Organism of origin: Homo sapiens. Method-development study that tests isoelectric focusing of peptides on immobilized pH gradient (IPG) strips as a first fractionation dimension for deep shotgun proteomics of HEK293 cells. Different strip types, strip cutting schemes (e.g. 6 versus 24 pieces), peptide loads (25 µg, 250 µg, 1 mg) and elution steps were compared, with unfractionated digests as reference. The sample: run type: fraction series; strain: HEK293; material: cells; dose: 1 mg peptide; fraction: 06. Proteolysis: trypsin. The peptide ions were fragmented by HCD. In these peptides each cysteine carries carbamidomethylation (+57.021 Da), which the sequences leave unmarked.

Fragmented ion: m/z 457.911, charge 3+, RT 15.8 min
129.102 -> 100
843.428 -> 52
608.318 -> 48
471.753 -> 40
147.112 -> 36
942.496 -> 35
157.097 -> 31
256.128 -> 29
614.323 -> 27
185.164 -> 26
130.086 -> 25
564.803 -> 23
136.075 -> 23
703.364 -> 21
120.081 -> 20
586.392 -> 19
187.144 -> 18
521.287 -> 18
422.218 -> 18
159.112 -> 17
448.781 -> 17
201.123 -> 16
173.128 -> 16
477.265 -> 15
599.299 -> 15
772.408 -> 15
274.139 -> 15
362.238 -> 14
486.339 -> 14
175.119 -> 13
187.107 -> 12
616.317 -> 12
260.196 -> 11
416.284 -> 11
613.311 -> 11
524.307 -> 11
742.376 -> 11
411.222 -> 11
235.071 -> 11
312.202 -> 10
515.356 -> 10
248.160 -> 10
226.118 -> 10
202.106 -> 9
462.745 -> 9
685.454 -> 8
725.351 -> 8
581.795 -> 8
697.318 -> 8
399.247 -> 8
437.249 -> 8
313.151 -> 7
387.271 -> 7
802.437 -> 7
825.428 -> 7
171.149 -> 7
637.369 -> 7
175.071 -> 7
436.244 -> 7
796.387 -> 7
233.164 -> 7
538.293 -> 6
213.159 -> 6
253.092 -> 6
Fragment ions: a1+ 129.102, y1-NH3+ 130.086, y1+ 147.112, b1+ 157.097, internal SV-CO 159.112, internal VT-CO 173.128, internal SS 175.071, internal SV 187.107, internal VT 201.123, b2-H2O+ 226.118, internal HD 253.092, internal SSV-H2O 256.128, internal SSV 274.139, b3-H2O+ 313.151, y3+ 362.238, y7++ 422.218, y8-H2O++ 462.745, y8++ 471.753, y4+ 477.265, y9++ 521.287, y10++ 564.803, y11++ 608.318, b11++ 613.311, y5+ 614.323, y6-NH3+ 725.351, y6+ 742.376, y7+ 843.428, y8+ 942.496
Candidate sequences: {"[+43.0058]-LSSVVTQHDSKK": "high"}
Formula: C57H98N18O21
Share of listed intensity explained: 61%
Source protein: Tyrosine--tRNA ligase, cytoplasmic (YARS1, P54577)
Species: Homo sapiens
Precursor neutral mass: 1370.711 Da
Residues the ladder does not order: S10-K11